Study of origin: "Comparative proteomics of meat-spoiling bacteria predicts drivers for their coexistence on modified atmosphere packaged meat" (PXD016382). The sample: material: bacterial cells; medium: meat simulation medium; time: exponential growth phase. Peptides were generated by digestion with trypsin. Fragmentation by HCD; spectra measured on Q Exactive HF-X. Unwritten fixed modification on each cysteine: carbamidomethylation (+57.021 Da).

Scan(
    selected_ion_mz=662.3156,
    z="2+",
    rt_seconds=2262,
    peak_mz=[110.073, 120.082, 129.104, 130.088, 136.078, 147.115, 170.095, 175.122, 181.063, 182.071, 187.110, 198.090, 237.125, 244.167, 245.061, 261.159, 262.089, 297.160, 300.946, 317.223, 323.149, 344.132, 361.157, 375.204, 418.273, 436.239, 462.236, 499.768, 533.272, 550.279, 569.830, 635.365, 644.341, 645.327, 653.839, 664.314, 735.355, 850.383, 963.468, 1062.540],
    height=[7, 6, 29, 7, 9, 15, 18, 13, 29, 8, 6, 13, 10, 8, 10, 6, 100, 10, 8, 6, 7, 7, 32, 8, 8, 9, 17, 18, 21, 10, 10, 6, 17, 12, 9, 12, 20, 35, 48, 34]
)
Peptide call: NM(+15.99)VLDAMASNNK - 99%
Modifications: oxidation on M2
Calculated monoisotopic mass: 1322.5959 Da
Error: +15.7 ppm
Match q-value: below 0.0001
From protein: Peptidoglycan glycosyltransferase (CKN69_10375, A0A7Z8CZ41)
Residues: 246-257
Taxon: Carnobacterium divergens
Stretches of unproven order: N1-M2
Peak assignments:
| m/z | ion |
|---|---|
| 262.089 | b2+ |
| 963.468 | y9+ |
| 850.383 | y8+ |
| 1062.540 | y10+ |
| 361.157 | b3+ |
| 129.104 | y1-H2O+ |
| 533.272 | y5+ |
| 735.355 | y7+ |
| 462.236 | y4+ |
| 147.115 | y1+ |
| 198.090 | b2-CH4SO+ |
| 664.314 | y6+ |
| 245.061 | b2-NH3+ |
| 297.160 | b3-CH4SO+ |
| 375.204 | y3+ |
| 130.088 | y1-NH3+ |
| 344.132 | b3-NH3+ |
| 261.159 | y2+ |